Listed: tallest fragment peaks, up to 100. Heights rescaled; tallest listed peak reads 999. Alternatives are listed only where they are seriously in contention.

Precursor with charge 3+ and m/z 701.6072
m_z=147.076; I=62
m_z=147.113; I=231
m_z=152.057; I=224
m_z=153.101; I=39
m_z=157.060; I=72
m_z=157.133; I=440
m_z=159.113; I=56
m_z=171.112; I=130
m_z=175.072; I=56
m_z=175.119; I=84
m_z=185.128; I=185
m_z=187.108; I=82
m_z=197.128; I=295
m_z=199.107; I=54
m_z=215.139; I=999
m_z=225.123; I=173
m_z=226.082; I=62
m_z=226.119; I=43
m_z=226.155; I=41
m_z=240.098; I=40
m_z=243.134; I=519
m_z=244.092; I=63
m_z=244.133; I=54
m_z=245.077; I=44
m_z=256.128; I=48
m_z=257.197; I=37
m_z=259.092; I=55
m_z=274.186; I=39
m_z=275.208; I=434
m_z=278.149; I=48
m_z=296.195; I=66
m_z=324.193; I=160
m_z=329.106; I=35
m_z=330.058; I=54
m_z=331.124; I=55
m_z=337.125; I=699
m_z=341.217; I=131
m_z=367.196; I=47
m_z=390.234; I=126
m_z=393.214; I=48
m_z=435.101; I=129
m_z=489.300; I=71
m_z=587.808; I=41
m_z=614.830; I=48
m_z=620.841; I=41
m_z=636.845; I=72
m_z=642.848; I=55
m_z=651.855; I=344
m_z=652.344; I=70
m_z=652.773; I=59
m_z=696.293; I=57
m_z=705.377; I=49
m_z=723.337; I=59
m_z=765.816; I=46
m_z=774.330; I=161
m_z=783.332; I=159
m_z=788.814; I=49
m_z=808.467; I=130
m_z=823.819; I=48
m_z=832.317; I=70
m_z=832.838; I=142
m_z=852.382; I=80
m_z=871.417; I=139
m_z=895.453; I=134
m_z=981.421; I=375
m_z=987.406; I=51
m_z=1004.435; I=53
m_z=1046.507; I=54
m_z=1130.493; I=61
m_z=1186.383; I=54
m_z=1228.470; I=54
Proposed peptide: ELVSSSSSGS(ph)DS(ph)DSEVDKK (about even); else ELVSS(ph)SSSGSDS(ph)DSEVDKK (less likely); else ELVSSS(ph)SSGSDS(ph)DSEVDKK (less likely); else ELVSSSSS(ph)GSDS(ph)DSEVDKK (less likely)
The peaks do not settle the modification site.
Observed mass: 2101.800 Da
Assigned peaks (first sequence):
147.113,y1
187.108,y3-NH3²⁺
215.139,a2
225.123,b2-H2O
243.134,b2
257.197,y2-H2O
275.208,y2
324.193,b3-H2O
390.234,y3
489.300,y4
705.377,y6
832.317,y16-H3PO4²⁺
987.406,y8
1228.470,y11-H3PO4

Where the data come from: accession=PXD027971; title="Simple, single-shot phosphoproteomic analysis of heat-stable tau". The study's record names Macaca mulatta and Rattus norvegicus. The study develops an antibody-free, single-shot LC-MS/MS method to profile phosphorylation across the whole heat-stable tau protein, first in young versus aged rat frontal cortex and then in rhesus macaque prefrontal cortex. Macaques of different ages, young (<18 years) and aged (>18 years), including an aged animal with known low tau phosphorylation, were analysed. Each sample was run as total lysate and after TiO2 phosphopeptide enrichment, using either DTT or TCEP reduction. The sample: material: dorsolateral prefrontal cortex; time: 19.5 years of age; age group: aged, low tau phosphorylation; extract: heat-stable fraction, TiO2 phosphopeptide enrichment. Cleavage enzyme: trypsin. Measurements were performed with Q Exactive as the instrument.